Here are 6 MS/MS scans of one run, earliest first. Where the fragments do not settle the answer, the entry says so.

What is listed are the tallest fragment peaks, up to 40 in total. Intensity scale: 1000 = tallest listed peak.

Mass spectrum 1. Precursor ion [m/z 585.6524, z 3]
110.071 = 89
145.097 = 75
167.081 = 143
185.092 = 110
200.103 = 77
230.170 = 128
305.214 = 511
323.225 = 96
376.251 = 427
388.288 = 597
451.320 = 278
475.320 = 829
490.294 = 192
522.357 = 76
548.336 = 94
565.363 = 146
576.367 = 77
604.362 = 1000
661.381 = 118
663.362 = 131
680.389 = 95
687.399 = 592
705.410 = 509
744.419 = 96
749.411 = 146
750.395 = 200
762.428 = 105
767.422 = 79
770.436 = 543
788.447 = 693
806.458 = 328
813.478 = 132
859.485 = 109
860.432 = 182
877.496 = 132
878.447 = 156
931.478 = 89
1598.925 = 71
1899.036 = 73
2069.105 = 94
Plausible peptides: unassigned

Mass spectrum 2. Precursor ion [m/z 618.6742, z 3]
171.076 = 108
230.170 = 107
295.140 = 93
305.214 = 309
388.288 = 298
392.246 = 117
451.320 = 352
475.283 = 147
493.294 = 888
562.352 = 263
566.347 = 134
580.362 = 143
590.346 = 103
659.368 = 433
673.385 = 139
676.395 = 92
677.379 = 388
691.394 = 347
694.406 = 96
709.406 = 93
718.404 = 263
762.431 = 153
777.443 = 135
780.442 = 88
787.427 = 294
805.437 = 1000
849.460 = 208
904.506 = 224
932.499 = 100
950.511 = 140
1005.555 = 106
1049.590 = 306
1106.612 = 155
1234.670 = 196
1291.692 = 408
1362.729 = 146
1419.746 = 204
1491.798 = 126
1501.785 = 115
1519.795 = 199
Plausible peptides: unidentified

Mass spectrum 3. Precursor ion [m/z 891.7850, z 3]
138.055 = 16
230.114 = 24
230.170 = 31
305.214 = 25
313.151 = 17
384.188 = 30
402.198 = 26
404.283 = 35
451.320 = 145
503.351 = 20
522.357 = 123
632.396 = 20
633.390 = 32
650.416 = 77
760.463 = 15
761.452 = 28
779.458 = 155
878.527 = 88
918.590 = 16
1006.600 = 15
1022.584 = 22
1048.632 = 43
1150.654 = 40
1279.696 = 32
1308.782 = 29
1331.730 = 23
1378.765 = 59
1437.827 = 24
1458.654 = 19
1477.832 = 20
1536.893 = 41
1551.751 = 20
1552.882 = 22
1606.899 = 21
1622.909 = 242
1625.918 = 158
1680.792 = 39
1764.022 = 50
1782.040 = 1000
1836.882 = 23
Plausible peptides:
- QTTAPATM[+15.9949]STAASGTTMGLVEQAK[+304.2071] [55%]
- QTTAPATMSTAASGTTM[+15.9949]GLVEQAK[+304.2071] [30%]
- QTTAP[+15.9949]ATMSTAASGTTMGLVEQAK[+304.2071] [5%]
Same sequence; the site is what is uncertain.
Labelled peaks (first sequence):
138.055 = 16 ?
230.114 = 24 b2+
230.170 = 31 ?
305.214 = 25 intact tag
313.151 = 17 b3-H2O+
384.188 = 30 b4-H2O+
402.198 = 26 b4+
404.283 = 35 ?
451.320 = 145 y1+
503.351 = 20 ?
522.357 = 123 y2+
632.396 = 20 ?
633.390 = 32 y3-NH3+
650.416 = 77 y3+
760.463 = 15 ?
761.452 = 28 y4-H2O+
779.458 = 155 y4+
878.527 = 88 y5+
918.590 = 16 ?
1006.600 = 15 ?
1022.584 = 22 ?
1048.632 = 43 y7+
1150.654 = 40 ?
1279.696 = 32 ?
1308.782 = 29 ?
1331.730 = 23 ?
1378.765 = 59 ?
1437.827 = 24 ?
1458.654 = 19 ?
1477.832 = 20 ?
1536.893 = 41 ?
1551.751 = 20 ?
1552.882 = 22 ?
1606.899 = 21 ?
1622.909 = 242 ?
1625.918 = 158 ?
1680.792 = 39 ?
1764.022 = 50 ?
1782.040 = 1000 ?
1836.882 = 23 ?

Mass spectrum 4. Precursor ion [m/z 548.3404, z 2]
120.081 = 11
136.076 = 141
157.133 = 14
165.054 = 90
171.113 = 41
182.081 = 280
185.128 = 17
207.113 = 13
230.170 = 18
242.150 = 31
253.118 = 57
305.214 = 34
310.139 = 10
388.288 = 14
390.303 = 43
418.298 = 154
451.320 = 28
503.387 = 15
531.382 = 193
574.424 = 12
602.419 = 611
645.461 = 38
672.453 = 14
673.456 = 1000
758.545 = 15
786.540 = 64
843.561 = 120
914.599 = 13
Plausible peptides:
- [+304.2071]-LIAALGAY [50%]
- [+304.2071]-ILAAIGAY [50%]
Mass alone cannot separate the I and L versions.
Labelled peaks (first sequence):
120.081 = 11 ?
136.076 = 141 Imm-Y
157.133 = 14 int IA-CO
165.054 = 90 ?
171.113 = 41 int LG
182.081 = 280 y1+
185.128 = 17 int IA
207.113 = 13 ?
230.170 = 18 ?
242.150 = 31 int ALG
253.118 = 57 y2+
305.214 = 34 intact tag
310.139 = 10 y3+
388.288 = 14 ?
390.303 = 43 a1+
418.298 = 154 b1+
451.320 = 28 ?
503.387 = 15 a2+
531.382 = 193 b2+
574.424 = 12 a3+
602.419 = 611 b3+
645.461 = 38 a4+
672.453 = 14 ?
673.456 = 1000 b4+
758.545 = 15 a5+
786.540 = 64 b5+
843.561 = 120 b6+
914.599 = 13 b7+

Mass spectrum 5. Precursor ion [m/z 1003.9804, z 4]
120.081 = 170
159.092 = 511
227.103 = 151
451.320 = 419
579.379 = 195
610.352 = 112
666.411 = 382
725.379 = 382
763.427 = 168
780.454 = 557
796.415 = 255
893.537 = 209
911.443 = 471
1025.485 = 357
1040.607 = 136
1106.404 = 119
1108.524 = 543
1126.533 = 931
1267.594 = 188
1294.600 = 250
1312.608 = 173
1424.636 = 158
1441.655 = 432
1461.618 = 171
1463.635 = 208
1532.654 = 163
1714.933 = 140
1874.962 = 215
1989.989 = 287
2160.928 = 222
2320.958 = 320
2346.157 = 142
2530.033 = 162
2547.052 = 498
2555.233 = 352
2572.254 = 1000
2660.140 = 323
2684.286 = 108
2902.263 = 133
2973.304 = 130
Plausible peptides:
- [+304.2071]-GFTDADNTWEPEENLDC[+57.0215]PELIEAFLNSQK[+304.2071] + a sodium ion in place of a proton (+21.982 Da) (site open) [90%]
Labelled peaks:
120.081 = 170 Imm-F
159.092 = 511 Imm-W
227.103 = 151 int EP
451.320 = 419 y1+
579.379 = 195 y2+
610.352 = 112 b3+
666.411 = 382 y3+
725.379 = 382 b4+
763.427 = 168 y4-NH3+
780.454 = 557 y4+
796.415 = 255 b5+
893.537 = 209 y5+
911.443 = 471 b6+
1025.485 = 357 b7+
1040.607 = 136 y6+
1106.404 = 119 ?
1108.524 = 543 b8-H2O+
1126.533 = 931 b8+
1267.594 = 188 ?
1294.600 = 250 b9-H2O+
1312.608 = 173 b9+
1424.636 = 158 b10-NH3+
1441.655 = 432 b10+
1461.618 = 171 ?
1463.635 = 208 ?
1532.654 = 163 ?
1714.933 = 140 ?
1874.962 = 215 ?
1989.989 = 287 ?
2160.928 = 222 b16+
2320.958 = 320 b17+
2346.157 = 142 y17+
2530.033 = 162 b19-NH3+
2547.052 = 498 b19+
2555.233 = 352 y19-NH3+
2572.254 = 1000 y19+
2660.140 = 323 b20+
2684.286 = 108 y20-NH3+
2902.263 = 133 b22+
2973.304 = 130 b23+

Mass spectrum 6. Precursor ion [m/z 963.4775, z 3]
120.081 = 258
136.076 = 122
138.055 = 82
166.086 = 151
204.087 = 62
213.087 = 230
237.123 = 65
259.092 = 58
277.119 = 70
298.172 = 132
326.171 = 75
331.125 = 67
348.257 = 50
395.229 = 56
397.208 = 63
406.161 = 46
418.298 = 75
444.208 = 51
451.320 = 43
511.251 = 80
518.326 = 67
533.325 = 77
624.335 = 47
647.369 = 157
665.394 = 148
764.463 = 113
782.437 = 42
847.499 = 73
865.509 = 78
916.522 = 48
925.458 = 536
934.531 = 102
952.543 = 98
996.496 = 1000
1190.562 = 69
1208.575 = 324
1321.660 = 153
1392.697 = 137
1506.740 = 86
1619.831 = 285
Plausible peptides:
- [+304.2071]-LDNYDAPDIANIAISNELFEEAF [99%]
Mass error: +0.6 ppm
Bond coverage: 12 of 22
Order taken from the database: Y4-D5, P7-D8, A13-E21
Labelled peaks:
120.081 = 258 Imm-F
136.076 = 122 Imm-Y
138.055 = 82 ?
166.086 = 151 y1+
204.087 = 62 ?
213.087 = 230 int PD
237.123 = 65 y2+
259.092 = 58 int EE
277.119 = 70 int FE
298.172 = 132 ?
326.171 = 75 int PDI
331.125 = 67 int SNE
348.257 = 50 ?
395.229 = 56 ?
397.208 = 63 int APDI
406.161 = 46 int FEE
418.298 = 75 b1+
444.208 = 51 int ISNE
451.320 = 43 ?
511.251 = 80 int PDIAN
518.326 = 67 ?
533.325 = 77 b2+
624.335 = 47 int PDIANI
647.369 = 157 b3+
665.394 = 148 ?
764.463 = 113 ?
782.437 = 42 ?
847.499 = 73 ?
865.509 = 78 ?
916.522 = 48 ?
925.458 = 536 b5+
934.531 = 102 ?
952.543 = 98 ?
996.496 = 1000 b6+
1190.562 = 69 b8-H2O+
1208.575 = 324 b8+
1321.660 = 153 b9+
1392.697 = 137 b10+
1506.740 = 86 b11+
1619.831 = 285 b12+

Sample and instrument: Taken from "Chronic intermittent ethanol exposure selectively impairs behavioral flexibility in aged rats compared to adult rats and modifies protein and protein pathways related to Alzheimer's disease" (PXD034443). The biological material was derived from Rattus norvegicus. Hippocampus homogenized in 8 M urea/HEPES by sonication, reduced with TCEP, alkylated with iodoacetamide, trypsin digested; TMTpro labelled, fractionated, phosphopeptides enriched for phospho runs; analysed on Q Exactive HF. Recorded for this sample: material: hippocampus; time: young adult (8 weeks old at start); tmt mix: ethanol gavage and water gavage rats; fraction: 18. Digestion was done with trypsin. The measurements were made on Q Exactive HF.